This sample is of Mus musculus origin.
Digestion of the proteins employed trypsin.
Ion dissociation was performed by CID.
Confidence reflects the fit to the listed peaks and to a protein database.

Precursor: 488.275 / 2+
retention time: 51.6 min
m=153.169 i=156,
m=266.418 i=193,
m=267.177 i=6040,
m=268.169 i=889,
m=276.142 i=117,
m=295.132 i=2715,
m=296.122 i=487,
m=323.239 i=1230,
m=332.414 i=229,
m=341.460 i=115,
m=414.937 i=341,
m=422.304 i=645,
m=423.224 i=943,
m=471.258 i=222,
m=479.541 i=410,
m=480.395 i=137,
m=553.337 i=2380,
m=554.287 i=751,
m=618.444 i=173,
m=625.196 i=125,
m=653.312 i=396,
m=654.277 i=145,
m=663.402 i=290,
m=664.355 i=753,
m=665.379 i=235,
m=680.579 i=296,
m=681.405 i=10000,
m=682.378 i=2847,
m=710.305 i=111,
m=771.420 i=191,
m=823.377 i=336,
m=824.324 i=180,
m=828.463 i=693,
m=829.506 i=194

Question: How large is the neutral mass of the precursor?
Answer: The value is 974.535 Da, the product of (m/z − 1.00728) and 2.

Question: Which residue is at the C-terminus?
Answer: Lysine (K).

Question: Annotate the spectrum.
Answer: 323.239 -> y3 +GLK[+6.0201]; 422.304 -> y4 +V; 553.337 -> y5 +M; 681.405 -> y6 +Q; 828.463 -> y7 +F; 295.132 -> b2 +FF; 653.312 -> b5 +QMV; 710.305 -> b6 +G; 664.355 -> y6-NH3

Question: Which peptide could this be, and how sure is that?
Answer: FFQMVGLK[+6.0201] - very high, 99%